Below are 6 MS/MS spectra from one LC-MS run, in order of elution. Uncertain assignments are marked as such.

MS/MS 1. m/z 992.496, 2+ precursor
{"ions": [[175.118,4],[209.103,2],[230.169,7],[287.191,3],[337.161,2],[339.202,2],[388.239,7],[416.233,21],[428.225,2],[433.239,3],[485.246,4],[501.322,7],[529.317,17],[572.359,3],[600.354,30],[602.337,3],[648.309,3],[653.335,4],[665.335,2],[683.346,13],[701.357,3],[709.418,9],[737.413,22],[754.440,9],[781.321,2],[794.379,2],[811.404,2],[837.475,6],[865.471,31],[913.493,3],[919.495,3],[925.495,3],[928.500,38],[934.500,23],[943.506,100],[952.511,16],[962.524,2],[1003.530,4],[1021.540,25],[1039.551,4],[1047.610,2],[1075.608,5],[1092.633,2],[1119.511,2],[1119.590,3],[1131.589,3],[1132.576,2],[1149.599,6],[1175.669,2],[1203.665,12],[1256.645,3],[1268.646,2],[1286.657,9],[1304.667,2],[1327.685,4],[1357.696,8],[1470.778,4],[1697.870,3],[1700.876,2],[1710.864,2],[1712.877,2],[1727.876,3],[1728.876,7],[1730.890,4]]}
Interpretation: (+229.16)-GEIAHQPLQPTGPS(+79.97)SR, probability 0.50; alternatively (+229.16)-GEIAHQPLQPTGPSS(+79.97)R, probability 0.45
Measured neutral mass: 1982.977 Da
Peaks accounted for, taking the likeliest candidate: p-H3PO4^2+ = 943.506, b(6) = 865.471, b(4) = 600.354, y(10)-H3PO4 = 1021.540, b(5) = 737.413, b(2) = 416.233, b(3) = 529.317, y(7)-H3PO4 = 683.346, b(9) = 1203.665, y(12)-H3PO4 = 1286.657, a(5) = 709.418, y(13)-H3PO4 = 1357.696, cleaved tag = 230.169, a(3) = 501.322, a(2) = 388.239, y(11)-H3PO4 = 1149.599, a(6) = 837.475, b(8) = 1075.608, y(14)-H3PO4 = 1470.778, y(5)-H3PO4 = 485.246, y(1) = 175.118, a(4) = 572.359, b(1) = 287.191, b(9)^2+ = 602.337, internal-QPL = 339.202, y(4)-H3PO4 = 428.225, y(8)-H3PO4 = 811.404, a(9) = 1175.669, y(7) = 781.321, internal-AH = 209.103, a(8) = 1047.610, y(10) = 1119.511, internal-AHQ = 337.161, b(7) = 962.524

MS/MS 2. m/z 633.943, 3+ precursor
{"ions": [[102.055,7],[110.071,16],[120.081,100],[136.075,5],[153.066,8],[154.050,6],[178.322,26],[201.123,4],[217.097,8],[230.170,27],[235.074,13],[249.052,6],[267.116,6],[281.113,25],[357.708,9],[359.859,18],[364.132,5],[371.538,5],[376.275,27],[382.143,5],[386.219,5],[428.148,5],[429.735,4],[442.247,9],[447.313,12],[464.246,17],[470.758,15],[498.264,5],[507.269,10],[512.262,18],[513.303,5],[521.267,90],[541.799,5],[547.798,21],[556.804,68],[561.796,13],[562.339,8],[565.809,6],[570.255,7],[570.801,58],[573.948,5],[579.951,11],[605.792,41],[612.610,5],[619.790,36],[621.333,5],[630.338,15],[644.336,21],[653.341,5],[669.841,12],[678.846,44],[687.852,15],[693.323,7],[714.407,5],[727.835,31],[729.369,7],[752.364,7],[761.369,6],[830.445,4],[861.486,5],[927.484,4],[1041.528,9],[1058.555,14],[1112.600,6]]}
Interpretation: (+229.16)-RAGAEGSS(+79.97)NVFSM(+15.99)FD, probability 0.60; alternatively (+229.16)-RAGAEGS(+79.97)SNVFSM(+15.99)FD, probability 0.10
Measured neutral mass: 1898.807 Da
Peaks accounted for, taking the likeliest candidate: imm. F = 120.081, b(9)-H3PO4^2+ = 521.267, b(10)-H3PO4^2+ = 570.801, b(10)^2+ = 619.790, b(12)-H2O^2+ = 727.835, cleaved tag = 230.170, y(2) = 281.113, b(11)-H3PO4^2+ = 644.336, b(8)-H3PO4^2+ = 464.246, b(12)-H3PO4^2+ = 687.852, internal-SM(+15.99) = 235.074, b(9)-H3PO4 = 1041.528, b(5)^2+ = 357.708, b(9)^2+ = 570.255, imm. E = 102.055, b(11)^2+ = 693.323, b(13)-H3PO4^2+ = 761.369, b(5) = 714.407, b(6)^2+ = 386.219, internal-FSM(+15.99) = 382.143, internal-FSM(+15.99)-H2O = 364.132, p-CH4SO^3+ = 612.610, y(3) = 428.148, b(8)-H3PO4 = 927.484, b(7)^2+ = 429.735

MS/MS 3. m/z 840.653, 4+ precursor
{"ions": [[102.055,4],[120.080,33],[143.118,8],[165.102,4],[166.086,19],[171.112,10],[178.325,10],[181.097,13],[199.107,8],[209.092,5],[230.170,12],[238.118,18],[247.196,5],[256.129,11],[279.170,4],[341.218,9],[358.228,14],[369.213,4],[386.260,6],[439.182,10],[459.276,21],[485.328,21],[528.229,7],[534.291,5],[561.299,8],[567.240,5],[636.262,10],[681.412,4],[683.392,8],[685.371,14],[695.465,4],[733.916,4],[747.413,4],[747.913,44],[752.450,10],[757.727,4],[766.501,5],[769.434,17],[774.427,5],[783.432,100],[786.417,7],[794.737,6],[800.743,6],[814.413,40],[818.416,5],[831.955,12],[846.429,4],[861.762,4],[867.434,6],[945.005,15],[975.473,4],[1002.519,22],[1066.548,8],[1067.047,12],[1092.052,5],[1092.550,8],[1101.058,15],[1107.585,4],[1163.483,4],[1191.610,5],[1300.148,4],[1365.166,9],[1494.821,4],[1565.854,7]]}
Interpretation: (+229.16)-QTPEEPPK(+229.16)EAPPEDQS(+79.97)PTAEEPTGIF, probability 0.95
Molecular formula: C139[13C]8H226N31[15N]2O54P; Matched intensity: 74%; Backbone bonds with an ion: 14 of 25; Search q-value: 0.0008; Measured neutral mass: 3358.583 Da
Peaks accounted for: b(10)^2+ = 783.432, b(9)^2+ = 747.913, b(5) = 814.413, imm. F = 120.080, b(14)^2+ = 1002.519, b(2) = 459.276, y(1) = 166.086, internal-PTG-H2O = 238.118, b(16)-H3PO4^2+ = 1101.058, b(13)^2+ = 945.005, b(4) = 685.371, b(1) = 358.228, internal-TP-H2O = 181.097, b(15)^2+ isotope = 1067.047, b(11)^2+ = 831.955, cleaved tag = 230.170, internal-PTG = 256.129, internal-PPED = 439.182, internal-GI = 171.112, internal-PPK(+229.16)EA = 752.450, b(8)^2+ = 683.392, b(15)^2+ = 1066.548, internal-GI-CO = 143.118, internal-TP = 199.107, a(5) = 786.417, b(10) = 1565.854, internal-PTAEE = 528.229, internal-PPEDQ = 567.240, b(10)-H2O^2+ = 774.427, y(5) = 534.291, b(9) = 1494.821, y(2) = 279.170, internal-EPPK(+229.16) = 681.412, imm. E = 102.055, b(20)-H3PO4^2+ = 1300.148, internal-PTGI = 369.213

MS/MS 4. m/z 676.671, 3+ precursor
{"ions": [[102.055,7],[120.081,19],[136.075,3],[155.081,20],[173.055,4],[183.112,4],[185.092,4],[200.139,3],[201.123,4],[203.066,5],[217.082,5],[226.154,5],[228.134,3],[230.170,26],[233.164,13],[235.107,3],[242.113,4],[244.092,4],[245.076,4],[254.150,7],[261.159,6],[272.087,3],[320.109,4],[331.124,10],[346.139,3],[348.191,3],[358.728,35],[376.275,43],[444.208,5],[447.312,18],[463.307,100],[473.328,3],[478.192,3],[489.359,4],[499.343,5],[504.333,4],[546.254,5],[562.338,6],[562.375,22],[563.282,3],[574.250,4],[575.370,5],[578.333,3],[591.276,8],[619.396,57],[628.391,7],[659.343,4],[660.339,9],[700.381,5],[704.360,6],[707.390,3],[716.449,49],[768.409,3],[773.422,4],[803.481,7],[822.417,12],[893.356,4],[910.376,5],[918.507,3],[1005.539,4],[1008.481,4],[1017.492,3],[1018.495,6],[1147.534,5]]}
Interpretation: IFSENIC(+45.99)GLSDSPGVSK(+229.16), probability 0.99
Molecular formula: C84[13C]4H143N20[15N]O29S2; Matched intensity: 78%; Backbone bonds with an ion: 13 of 16; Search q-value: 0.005; Measured neutral mass: 2026.991 Da
Peaks accounted for: y(2) = 463.307, y(4) = 619.396, y(5) = 716.449, y(1) = 376.275, y(5)^2+ = 358.728, cleaved tag = 230.170, y(3) = 562.375, internal-PG = 155.081, imm. F = 120.081, a(2) = 233.164, internal-SEN = 331.124, b(5) = 591.276, internal-PGV = 254.150, y(6) = 803.481, imm. E = 102.055, b(2) = 261.159, b(6) = 704.360, internal-SE = 217.082, internal-SD = 203.066, internal-SENI = 444.208, b(8) = 910.376, internal-LS-H2O = 183.112, internal-LS = 201.123, internal-EN = 244.092, internal-SPG = 242.113, internal-IC(+45.99)G = 320.109, b(5)-NH3 = 574.250, b(8)-NH3 = 893.356, y(8) = 1005.539, internal-SP = 185.092, b(3) = 348.191, internal-NI = 228.134, internal-NI-CO = 200.139, internal-FSEN = 478.192, a(5) = 563.282, internal-FS = 235.107, y(7) = 918.507

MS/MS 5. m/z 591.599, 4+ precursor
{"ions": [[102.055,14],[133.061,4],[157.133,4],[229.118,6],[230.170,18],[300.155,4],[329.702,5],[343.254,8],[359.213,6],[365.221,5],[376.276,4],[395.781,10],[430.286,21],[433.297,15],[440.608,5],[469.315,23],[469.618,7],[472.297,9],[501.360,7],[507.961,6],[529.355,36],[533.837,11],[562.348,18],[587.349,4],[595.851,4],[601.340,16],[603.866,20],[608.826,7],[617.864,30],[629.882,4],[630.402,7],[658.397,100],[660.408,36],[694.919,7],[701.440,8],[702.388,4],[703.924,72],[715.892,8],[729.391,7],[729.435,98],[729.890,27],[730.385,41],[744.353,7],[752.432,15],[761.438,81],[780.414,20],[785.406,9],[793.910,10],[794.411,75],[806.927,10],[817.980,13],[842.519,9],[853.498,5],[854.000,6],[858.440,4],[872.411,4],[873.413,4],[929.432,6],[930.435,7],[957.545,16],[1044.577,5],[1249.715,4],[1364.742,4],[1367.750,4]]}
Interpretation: (+229.16)-LSVEALN(-17.03)SLTGEFK(+229.16)GK(+229.16), probability 0.70
Measured neutral mass: 2362.367 Da
Peaks accounted for: b(4) = 658.397, b(5) = 729.435, y(10)^2+ = 761.438, y(9)-H2O^2+ = 703.924, b(3) = 529.355, y(8)-H2O^2+ = 660.408, y(4)^2+ = 469.315, b(2) = 430.286, y(7)-H2O^2+ = 603.866, y(6)^2+ = 562.348, cleaved tag = 230.170, y(10)-H2O^2+ = 752.432, y(2) = 433.297, imm. E = 102.055, y(11)^2+ = 817.980, y(5)^2+ = 533.837, y(3)^2+ = 395.781, b(6) = 842.519, b(1) = 343.254, a(5) = 701.440, a(3) = 501.360, a(4) = 630.402, y(12)^2+ isotope = 854.000, internal-VE = 229.118, y(10)^3+ = 507.961, y(12)^2+ = 853.498, p-NH3^4+ = 587.349, y(1) = 376.276, internal-VEA = 300.155

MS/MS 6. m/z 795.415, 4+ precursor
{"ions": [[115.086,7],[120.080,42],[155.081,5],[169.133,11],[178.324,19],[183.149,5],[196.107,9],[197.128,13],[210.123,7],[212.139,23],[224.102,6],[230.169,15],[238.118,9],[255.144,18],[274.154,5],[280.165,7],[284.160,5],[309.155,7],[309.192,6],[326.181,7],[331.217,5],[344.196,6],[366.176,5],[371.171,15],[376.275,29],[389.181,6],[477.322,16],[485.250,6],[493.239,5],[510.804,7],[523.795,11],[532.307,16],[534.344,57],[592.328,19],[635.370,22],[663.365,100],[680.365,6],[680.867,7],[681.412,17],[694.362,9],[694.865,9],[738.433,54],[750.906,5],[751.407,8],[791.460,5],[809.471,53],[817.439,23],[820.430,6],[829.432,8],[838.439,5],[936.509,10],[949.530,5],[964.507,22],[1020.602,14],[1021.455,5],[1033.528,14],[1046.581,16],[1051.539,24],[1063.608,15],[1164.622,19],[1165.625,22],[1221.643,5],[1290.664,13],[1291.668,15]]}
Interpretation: (+229.16)-TFGGAPGFSLGS(+79.97)PLSSPVFPRAGFGTK(+229.16) picked at isotope +1, probability 0.90; alternatively (+229.16)-TFGGAPGFSLGSPLSS(+79.97)PVFPRAGFGTK(+229.16) picked at isotope +1, probability 0.05
Molecular formula: C139[13C]8H224N33[15N]2O41P; Matched intensity: 67%; Backbone bonds with an ion: 14 of 26; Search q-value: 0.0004; Measured neutral mass: 3177.631 Da (M+1 peak)
Peaks accounted for, taking the likeliest candidate: b(5) = 663.365, y(3) = 534.344, y(5) = 738.433, y(6) = 809.471, imm. F = 120.080, y(1) = 376.275, b(9) = 1051.539, b(7) = 817.439, a(5) = 635.370, b(8) = 964.507, b(10) isotope = 1165.625, b(4) = 592.328, b(10) = 1164.622, y(4) = 681.412, y(2) = 477.322, cleaved tag = 230.169, b(12)-H3PO4 isotope = 1291.668, b(9)-H2O = 1033.528, b(12)-H3PO4 = 1290.664, internal-PV = 197.128, internal-PV-CO = 169.133, a(8) = 936.509, internal-PVF = 344.196, internal-PGFS = 389.181, b(1) = 331.217, b(11) = 1221.643, y(6)-H2O = 791.460, internal-SPV = 284.160, internal-PG = 155.081

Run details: The sample analysed here came from Mus musculus. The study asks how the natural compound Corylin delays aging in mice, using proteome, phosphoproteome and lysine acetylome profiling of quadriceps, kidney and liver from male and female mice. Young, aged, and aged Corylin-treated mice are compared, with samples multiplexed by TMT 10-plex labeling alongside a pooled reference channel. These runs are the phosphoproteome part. Protease: trypsin. Note that the instrument was Orbitrap Fusion Lumos.